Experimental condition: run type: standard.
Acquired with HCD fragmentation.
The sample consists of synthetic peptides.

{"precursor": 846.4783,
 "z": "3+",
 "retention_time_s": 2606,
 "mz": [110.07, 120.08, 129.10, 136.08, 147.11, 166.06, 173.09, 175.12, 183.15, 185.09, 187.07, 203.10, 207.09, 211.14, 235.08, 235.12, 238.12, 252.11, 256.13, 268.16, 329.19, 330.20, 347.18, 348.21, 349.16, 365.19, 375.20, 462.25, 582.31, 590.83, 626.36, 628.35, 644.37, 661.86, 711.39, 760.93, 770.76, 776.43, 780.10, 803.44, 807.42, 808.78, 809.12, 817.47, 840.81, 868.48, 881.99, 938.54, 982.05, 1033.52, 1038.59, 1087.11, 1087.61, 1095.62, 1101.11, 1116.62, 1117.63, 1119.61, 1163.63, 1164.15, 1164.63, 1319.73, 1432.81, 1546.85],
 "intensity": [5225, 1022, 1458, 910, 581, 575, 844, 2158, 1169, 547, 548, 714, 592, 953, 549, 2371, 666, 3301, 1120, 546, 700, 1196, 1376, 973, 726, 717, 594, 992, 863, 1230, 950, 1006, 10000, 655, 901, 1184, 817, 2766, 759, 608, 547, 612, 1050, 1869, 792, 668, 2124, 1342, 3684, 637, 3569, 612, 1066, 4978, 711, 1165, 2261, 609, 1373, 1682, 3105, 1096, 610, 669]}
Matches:
1. LPHNLSLELVVAAPPARDPASLTR 99%
Mods: none
Molecular formula: C113H189N33O33
Monoisotopic mass: 2536.4126 Da
Explained intensity: 69%
Bond coverage: 14 of 23
Observed mass: 2536.413 Da
Order not fixed by the main ion series: P14-D18, P19-T23
Interpreted peaks: immonium H 110.07; y1 175.12; a2 183.15; b2 211.14; PH internal 235.12; PAS-H2O internal 238.12; HN internal 252.11; PAS internal 256.13; b3-H2O 330.20; b3 348.21; PHN internal 349.16; HNL internal 365.19; b4 462.25; y11-NH3²⁺ 582.31; y11²⁺ 590.83; y6-H2O 626.36; y6 644.37; y13²⁺ 661.86; y14²⁺ 711.39; y15²⁺ 760.93; y22³⁺ 776.43; y23³⁺ 808.78; y23³⁺ 13C 809.12; y16²⁺ 817.47; prec-NH3³⁺ 840.81; y17²⁺ 881.99; y18²⁺ 938.54; y19²⁺ 982.05; y20²⁺ 1038.59; y21-NH3²⁺ 1087.11; y21-NH3²⁺ 13C 1087.61; y21²⁺ 1095.62; y22²⁺ 1164.15